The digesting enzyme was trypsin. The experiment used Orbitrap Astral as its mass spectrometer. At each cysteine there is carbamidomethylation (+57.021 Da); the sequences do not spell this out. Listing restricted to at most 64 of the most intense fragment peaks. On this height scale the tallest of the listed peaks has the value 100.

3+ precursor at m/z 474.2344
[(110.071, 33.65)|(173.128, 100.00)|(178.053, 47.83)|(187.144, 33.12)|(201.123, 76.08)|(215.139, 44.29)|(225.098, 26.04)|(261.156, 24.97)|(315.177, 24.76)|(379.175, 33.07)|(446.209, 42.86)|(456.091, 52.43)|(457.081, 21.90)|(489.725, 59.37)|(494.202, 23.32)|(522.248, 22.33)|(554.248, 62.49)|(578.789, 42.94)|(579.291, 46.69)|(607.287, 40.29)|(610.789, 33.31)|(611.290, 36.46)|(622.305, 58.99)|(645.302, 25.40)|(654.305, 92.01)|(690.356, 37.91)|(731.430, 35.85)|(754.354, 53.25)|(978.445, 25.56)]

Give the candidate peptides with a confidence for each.
* LSIESHFIDGM(+15.99)R | 99%

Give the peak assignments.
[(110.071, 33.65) immonium H|(173.128, 100.00) a2|(178.053, 47.83) unknown|(187.144, 33.12) unknown|(201.123, 76.08) b2|(215.139, 44.29) unknown|(225.098, 26.04) int SH|(261.156, 24.97) unknown|(315.177, 24.76) y3-CH4SO|(379.175, 33.07) y3|(446.209, 42.86) y7^2|(456.091, 52.43) unknown|(457.081, 21.90) unknown|(489.725, 59.37) y8^2|(494.202, 23.32) y4|(522.248, 22.33) y9-CH4SO^2|(554.248, 62.49) y9^2|(578.789, 42.94) y10-CH4SO^2|(579.291, 46.69) y10-CH4SO^2 iso1|(607.287, 40.29) y5|(610.789, 33.31) y10^2|(611.290, 36.46) y10^2 iso1|(622.305, 58.99) y11-CH4SO^2|(645.302, 25.40) y11-H2O^2|(654.305, 92.01) y11^2|(690.356, 37.91) y6-CH4SO|(731.430, 35.85) unknown|(754.354, 53.25) y6|(978.445, 25.56) y8]

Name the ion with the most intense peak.
The ion observed at m/z 173.128 is a2. It represents the first 2 residues (LS), charge 1+, minus CO.